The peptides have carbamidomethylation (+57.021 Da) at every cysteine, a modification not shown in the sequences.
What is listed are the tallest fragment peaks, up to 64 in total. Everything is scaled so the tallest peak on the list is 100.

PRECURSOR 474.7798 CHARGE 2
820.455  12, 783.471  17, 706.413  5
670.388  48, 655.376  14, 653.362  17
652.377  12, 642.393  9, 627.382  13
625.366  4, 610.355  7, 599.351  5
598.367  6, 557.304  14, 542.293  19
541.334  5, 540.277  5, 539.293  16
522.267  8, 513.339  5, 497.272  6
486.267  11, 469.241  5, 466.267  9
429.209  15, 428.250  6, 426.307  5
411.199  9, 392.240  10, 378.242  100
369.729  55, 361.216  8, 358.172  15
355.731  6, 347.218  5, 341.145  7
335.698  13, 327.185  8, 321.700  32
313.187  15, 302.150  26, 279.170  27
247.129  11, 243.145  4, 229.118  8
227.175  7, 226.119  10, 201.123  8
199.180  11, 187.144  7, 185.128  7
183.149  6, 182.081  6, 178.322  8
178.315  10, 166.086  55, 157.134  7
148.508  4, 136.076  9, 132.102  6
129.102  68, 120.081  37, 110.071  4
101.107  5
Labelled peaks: a1 at 101.107, Imm-F at 120.081, y1 at 132.102, b2-NH3 at 226.119, b2 at 243.145, y2 at 279.170, b6-NH3²⁺ at 327.185, b6²⁺ at 335.698, y3 at 378.242, internal LNTV at 428.250, parent-NH3²⁺ at 466.267, a6 at 642.393, b6-H2O at 652.377, b6-NH3 at 653.362, b6 at 670.388, y6 at 706.413, y7 at 820.455
Rank 1: KNLNTVFL - fairly confident, 90%
Monoisotopic mass: 947.5440 Da; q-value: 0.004; Taxon: Homo sapiens; Observed mass: 947.545 Da; Specificity: one end was not made by the enzyme; Stretches of unproven order: L3-T5

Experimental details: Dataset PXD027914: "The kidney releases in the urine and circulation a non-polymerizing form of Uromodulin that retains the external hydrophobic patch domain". The sample was obtained from Homo sapiens. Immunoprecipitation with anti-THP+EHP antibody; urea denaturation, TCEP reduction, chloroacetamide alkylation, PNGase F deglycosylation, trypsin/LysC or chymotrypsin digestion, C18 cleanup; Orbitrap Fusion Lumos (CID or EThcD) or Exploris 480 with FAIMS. Conditions of this sample: method: Orbitrap Fusion Lumos, chymotrypsin digest, EThcD. The proteins had been digested by chymotrypsin. Fragmentation used: HCD.